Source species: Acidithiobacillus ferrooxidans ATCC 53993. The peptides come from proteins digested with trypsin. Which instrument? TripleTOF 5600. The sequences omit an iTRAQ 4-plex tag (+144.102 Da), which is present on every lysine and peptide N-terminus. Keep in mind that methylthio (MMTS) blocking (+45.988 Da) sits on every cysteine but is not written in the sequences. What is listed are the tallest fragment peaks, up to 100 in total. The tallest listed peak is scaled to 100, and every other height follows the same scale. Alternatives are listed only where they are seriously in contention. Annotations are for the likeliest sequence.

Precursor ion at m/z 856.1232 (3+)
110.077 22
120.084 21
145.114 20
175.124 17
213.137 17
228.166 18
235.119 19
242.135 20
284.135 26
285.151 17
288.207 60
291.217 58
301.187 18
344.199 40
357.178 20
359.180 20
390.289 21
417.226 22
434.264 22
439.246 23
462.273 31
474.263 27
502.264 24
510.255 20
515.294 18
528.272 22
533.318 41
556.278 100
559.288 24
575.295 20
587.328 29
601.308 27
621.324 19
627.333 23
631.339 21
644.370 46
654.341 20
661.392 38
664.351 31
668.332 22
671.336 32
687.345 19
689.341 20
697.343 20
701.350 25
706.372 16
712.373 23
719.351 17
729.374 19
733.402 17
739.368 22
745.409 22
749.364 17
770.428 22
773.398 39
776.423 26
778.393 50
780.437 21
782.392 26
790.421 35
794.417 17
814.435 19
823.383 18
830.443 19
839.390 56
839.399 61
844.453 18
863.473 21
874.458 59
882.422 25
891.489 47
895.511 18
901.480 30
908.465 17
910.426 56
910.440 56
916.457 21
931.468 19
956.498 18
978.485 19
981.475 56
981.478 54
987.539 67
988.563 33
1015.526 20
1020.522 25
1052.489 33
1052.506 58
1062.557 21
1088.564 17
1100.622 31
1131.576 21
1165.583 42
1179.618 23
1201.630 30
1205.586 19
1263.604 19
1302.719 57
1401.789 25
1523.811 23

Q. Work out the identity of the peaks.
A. y2 = 288.207, y4 = 474.263, y6 = 644.370, y7 = 773.398, y8 = 874.458, y9 = 987.539, y10 = 1100.622, y12 = 1302.719, y13 = 1401.789, b2 = 344.199, b4 = 556.278, b7 = 839.399, b8 = 910.440, b9 = 981.475, b10 = 1052.506, b11 = 1165.583, y6-NH3 = 627.333

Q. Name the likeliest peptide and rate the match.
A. QAPDPEGAAALVTTLLTEGIADLR (0.99)

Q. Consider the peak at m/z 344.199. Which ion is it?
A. mz=344.199; ion=b2; description=the first 2 residues (QA), charge 1+